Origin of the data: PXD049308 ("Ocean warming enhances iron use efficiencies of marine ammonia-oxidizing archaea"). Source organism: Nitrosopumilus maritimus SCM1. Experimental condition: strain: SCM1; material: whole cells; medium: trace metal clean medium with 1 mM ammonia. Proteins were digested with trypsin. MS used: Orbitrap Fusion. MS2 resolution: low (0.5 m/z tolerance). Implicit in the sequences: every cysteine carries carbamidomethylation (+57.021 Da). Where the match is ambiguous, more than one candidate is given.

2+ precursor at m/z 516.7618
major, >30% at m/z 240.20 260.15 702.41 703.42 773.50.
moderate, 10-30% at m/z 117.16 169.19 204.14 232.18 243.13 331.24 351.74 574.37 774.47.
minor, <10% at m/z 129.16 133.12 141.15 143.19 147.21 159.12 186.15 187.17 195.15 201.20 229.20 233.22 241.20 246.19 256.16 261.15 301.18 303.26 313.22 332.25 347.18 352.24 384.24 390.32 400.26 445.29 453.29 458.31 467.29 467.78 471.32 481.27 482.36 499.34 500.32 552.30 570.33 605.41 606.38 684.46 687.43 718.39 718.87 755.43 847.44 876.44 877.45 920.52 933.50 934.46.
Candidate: VCAPSGASVGK (confidence 0.99)
Formula: C42H73N13O15S; Theoretical neutral mass: 1031.5070 Da; Precursor error: +2.0 ppm; Bonds covered: 7 of 10; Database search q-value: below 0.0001; From protein: Enolase (eno, A9A429); Location: 35-45; Taxon: Nitrosopumilus maritimus; Neutral mass: 1031.509 Da; Order not shown by the fragments: S5-A7, S8-V9
Assigned peaks:
mz,ion
147.21,y1
204.14,y2
390.32,y4
605.41,y7
702.41,y8
351.74,y8²⁺
773.50,y9
933.50,y10
467.29,y10²⁺
260.15,b2
331.24,b3
129.16,y1-H2O
186.15,y2-H2O
187.17,y2-NH3
684.46,y8-H2O
755.43,y9-H2O
243.13,b2-NH3
313.22,b3-H2O
232.18,a2
400.26,a4
606.38,y7 isotope
703.42,y8 isotope
774.47,y9 isotope
934.46,y10 isotope